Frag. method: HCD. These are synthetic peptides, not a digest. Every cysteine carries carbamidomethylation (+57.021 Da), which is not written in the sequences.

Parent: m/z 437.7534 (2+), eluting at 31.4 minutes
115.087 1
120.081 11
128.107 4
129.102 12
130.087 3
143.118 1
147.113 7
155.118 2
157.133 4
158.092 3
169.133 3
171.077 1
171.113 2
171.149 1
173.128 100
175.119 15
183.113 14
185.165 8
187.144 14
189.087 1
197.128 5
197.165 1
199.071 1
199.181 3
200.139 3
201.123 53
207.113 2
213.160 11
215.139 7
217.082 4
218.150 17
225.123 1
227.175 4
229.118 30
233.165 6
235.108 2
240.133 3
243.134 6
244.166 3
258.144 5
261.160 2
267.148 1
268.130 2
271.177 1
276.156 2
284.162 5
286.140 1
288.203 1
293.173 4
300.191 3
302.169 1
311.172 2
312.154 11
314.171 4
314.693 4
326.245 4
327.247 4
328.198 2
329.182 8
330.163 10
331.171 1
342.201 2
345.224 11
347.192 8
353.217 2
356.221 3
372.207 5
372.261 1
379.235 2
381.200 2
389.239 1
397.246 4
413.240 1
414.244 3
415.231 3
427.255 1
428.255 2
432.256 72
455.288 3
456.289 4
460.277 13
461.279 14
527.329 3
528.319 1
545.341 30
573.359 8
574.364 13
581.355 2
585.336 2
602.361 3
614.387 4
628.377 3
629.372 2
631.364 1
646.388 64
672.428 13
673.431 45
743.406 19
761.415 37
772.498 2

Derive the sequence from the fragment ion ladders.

The 2+ precursor ion, m/z 437.7534, has neutral mass 873.492 Da.

y ladder from the C-terminus, baseline water + proton = 19.018:
y1 175.119: +156.101 = R
y2 288.203: +113.084 = L/I
y3 345.224: +57.021 = G
y4 432.256: +87.032 = S
y5 545.341: +113.085 = L/I
y6 646.388: +101.047 = T
y7 761.415: +115.027 = D
From the last y ion up to MH+: 113.08 = L/I

b ladder from the N-terminus, baseline proton = 1.007:
b2 229.118: +228.111 = a gap, perhaps D + L/I, or E + V, or M + P
b3 330.163: +101.045 = T

The peptide matched here is LDTLSGLR; its mass is calculated as 873.492 Da. The mass differences alone cannot distinguish L from I.

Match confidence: 0.99
Explained peaks:
143.118,int(GL-CO)
158.092,y1-NH3
171.113,int(GL)
175.119,y1
187.144,int(TL-CO)
189.087,int(DT-CO)
197.128,int(TL-H2O)
199.071,int(DT-H2O)
201.123,a2
215.139,int(TL)
217.082,int(DT)
229.118,b2
240.133,int(LSG-H2O)
258.144,int(LSG)
271.177,y2-NH3
288.203,y2
302.169,a3
312.154,b3-H2O
314.693,y6-H2O²⁺
328.198,y3-NH3
330.163,b3
345.224,y3
372.207,y7-H2O²⁺
414.244,y4-H2O
415.231,y4-NH3
432.256,y4
527.329,y5-H2O
528.319,y5-NH3
545.341,y5
628.377,y6-H2O
646.388,y6
743.406,y7-H2O
761.415,y7